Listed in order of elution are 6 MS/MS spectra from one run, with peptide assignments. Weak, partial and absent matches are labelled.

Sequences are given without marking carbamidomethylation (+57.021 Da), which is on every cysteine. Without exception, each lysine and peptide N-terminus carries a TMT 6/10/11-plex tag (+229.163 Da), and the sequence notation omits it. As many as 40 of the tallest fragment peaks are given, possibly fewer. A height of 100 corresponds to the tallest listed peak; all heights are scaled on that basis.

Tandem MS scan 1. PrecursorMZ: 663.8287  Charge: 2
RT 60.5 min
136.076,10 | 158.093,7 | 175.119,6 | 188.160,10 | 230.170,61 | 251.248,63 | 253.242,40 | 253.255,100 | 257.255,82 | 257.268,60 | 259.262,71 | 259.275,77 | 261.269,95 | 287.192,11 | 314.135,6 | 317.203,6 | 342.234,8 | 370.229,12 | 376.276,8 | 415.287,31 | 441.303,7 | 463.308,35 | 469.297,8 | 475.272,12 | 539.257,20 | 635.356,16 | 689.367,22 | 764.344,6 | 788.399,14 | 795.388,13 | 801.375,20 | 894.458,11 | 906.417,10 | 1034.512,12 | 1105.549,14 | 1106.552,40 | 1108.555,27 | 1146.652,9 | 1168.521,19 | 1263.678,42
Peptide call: SGTPTDYSGGR
Certainty: fairly confident
Mods: only the fixed ones
Molecular formula: C52[13C]4H88N15[15N]O21
Monoisotopic mass: 1325.6414 Da
Neutral mass: 1325.643 Da
Stretches of unproven order: G2-T3, P4-D6, Y7-G10
What each peak is:
- 175.119: y(1)+
- 539.257: y(5)+
- 317.203: b(1)+
- 475.272: b(3)+
- 788.399: b(6)+
- 158.093: y(1)-NH3+
- 136.076: Y immonium
- 230.170: tag ion

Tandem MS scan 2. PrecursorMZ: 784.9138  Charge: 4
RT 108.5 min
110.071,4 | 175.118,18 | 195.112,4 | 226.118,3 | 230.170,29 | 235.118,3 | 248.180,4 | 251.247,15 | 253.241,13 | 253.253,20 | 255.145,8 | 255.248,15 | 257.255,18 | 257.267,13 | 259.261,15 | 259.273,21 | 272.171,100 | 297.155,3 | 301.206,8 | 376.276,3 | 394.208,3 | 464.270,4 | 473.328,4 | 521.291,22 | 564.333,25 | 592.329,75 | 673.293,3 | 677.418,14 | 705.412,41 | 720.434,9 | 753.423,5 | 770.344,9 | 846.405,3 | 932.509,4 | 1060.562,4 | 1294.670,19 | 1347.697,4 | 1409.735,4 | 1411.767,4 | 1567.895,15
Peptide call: AYGAIPPPAGAFNDPHQKPAGAYDPR
Certainty: fairly confident
Mods: only the fixed ones
Molecular formula: C138[13C]8H216N36[15N]2O39
Monoisotopic mass: 3135.6296 Da
Neutral mass: 3135.626 Da
Stretches of unproven order: P6-K18, P19-D24
What each peak is:
- 175.118: y(1)+
- 272.171: y(2)+
- 846.405: y(8)+
- 301.206: b(1)+
- 464.270: b(2)+
- 521.291: b(3)+
- 592.329: b(4)+
- 705.412: b(5)+
- 255.145: y(2)-NH3+
- 564.333: a(4)+
- 677.418: a(5)+
- 195.112: internal-PP
- 226.118: internal-PAG
- 235.118: internal-PH
- 297.155: internal-PAGA
- 394.208: internal-PPAGA
- 720.434: internal-PHQK
- 110.071: H immonium
- 230.170: tag ion

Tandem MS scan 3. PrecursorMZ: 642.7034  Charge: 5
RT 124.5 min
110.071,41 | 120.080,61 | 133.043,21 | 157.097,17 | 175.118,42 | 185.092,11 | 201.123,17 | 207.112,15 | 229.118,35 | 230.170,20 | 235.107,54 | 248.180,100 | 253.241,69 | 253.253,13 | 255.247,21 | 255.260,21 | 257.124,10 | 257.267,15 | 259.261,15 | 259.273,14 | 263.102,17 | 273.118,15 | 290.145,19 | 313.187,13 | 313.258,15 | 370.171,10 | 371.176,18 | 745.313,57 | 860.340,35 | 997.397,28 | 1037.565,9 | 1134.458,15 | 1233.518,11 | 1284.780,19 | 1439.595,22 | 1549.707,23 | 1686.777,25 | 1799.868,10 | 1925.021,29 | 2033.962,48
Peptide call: IDFSCPSGQAISFIHSVHHDYYEDR
Certainty: fairly confident
Mods: only the fixed ones
Molecular formula: C140[13C]4H206N37[15N]O44S
Monoisotopic mass: 3208.4875 Da
Neutral mass: 3208.481 Da
Stretches of unproven order: I1-S16, Y21-E23
What each peak is:
- 175.118: y(1)+
- 290.145: y(2)+
- 745.313: y(5)+
- 860.340: y(6)+
- 997.397: y(7)+
- 1134.458: y(8)+
- 1233.518: y(9)+
- 273.118: y(2)-NH3+
- 1439.595: y(11)-H2O+
- 257.124: internal-GQA
- 313.187: internal-QAI
- 370.171: internal-PSGQ
- 110.071: H immonium
- 120.080: F immonium
- 133.043: C(cam) immonium
- 230.170: tag ion

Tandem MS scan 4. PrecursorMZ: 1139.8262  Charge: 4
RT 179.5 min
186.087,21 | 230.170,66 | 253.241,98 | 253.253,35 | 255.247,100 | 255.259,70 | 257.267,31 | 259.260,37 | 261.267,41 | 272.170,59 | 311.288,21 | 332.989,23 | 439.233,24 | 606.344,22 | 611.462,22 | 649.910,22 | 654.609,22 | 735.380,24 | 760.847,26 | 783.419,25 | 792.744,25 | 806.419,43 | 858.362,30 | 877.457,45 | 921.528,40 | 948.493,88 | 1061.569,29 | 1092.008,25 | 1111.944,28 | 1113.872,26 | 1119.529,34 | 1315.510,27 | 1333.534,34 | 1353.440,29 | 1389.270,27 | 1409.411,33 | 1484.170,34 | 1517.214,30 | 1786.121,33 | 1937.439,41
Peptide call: GTAFEAAALEGGNAASENAPDADVKNEVSEYVSQELSK
Certainty: tentative
Neutral mass: 4555.276 Da
What each peak is:
- 606.344: b(4)+
- 735.380: b(5)+
- 806.419: b(6)+
- 877.457: b(7)+
- 948.493: b(8)+
- 1061.569: b(9)+
- 230.170: tag ion

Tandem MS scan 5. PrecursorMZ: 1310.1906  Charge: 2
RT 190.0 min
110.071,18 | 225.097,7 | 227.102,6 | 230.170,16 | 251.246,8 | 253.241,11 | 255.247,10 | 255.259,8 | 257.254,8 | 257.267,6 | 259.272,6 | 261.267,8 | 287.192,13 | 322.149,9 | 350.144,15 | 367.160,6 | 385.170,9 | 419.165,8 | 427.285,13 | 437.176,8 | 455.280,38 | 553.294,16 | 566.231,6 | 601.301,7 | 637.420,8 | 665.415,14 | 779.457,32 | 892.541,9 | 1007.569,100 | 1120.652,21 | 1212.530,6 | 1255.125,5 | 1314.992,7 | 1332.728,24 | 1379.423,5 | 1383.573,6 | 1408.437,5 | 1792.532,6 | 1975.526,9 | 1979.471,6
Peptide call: GPAPLNLDIPDHSFPEGTMLVIG
Certainty: fairly confident
Mods: only the fixed ones
Molecular formula: C116[13C]4H188N27[15N]O35S
Monoisotopic mass: 2618.3617 Da
Neutral mass: 2618.367 Da
Stretches of unproven order: P2-A3, P4-L5, P10-D11, H12-G23
What each peak is:
- 287.192: b(1)+
- 455.280: b(3)+
- 665.415: b(5)+
- 779.457: b(6)+
- 892.541: b(7)+
- 1007.569: b(8)+
- 1120.652: b(9)+
- 1332.728: b(11)+
- 427.285: a(3)+
- 637.420: a(5)+
- 225.097: internal-HS
- 227.102: internal-PE
- 350.144: internal-PDH
- 385.170: internal-PEGT
- 437.176: internal-PDHS
- 553.294: internal-PLNLD
- 110.071: H immonium
- 230.170: tag ion

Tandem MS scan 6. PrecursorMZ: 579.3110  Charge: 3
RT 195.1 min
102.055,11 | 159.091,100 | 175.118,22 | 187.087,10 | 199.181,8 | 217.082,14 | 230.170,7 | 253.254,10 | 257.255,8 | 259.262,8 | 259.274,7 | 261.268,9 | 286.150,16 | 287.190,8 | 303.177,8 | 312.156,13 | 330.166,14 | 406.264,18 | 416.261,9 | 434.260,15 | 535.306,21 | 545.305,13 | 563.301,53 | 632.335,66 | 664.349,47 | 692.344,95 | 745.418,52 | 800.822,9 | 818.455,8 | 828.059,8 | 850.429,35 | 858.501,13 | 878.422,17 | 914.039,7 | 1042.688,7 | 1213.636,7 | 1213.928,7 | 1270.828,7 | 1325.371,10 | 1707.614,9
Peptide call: GFEEWLLSELQR
Certainty: confident
Mods: only the fixed ones
Molecular formula: C77[13C]4H123N18[15N]O23
Monoisotopic mass: 1734.9144 Da
Neutral mass: 1734.911 Da
Stretches of unproven order: none
What each peak is:
- 175.118: y(1)+
- 303.177: y(2)+
- 416.261: y(3)+
- 545.305: y(4)+
- 632.335: y(5)+
- 745.418: y(6)+
- 858.501: y(7)+
- 287.190: b(1)+
- 434.260: b(2)+
- 563.301: b(3)+
- 692.344: b(4)+
- 878.422: b(5)+
- 286.150: y(2)-NH3+
- 406.264: a(2)+
- 535.306: a(3)+
- 664.349: a(4)+
- 850.429: a(5)+
- 217.082: internal-SE
- 312.156: internal-LSE-H2O
- 330.166: internal-LSE
- 102.055: E immonium
- 159.091: W immonium
- 230.170: tag ion

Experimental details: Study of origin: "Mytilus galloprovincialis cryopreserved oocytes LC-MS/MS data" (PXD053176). Origin (species): Mytilus galloprovincialis. Experimental condition: material: oocytes; multiplexed conditions: seawater control, DMSO 1.5 M, ethylene glycol 1.5 M, each cryoprotectant with flash freezing or monitored slow freezing; fraction: 5. Protein cleavage by trypsin. Measured on LTQ Orbitrap Elite.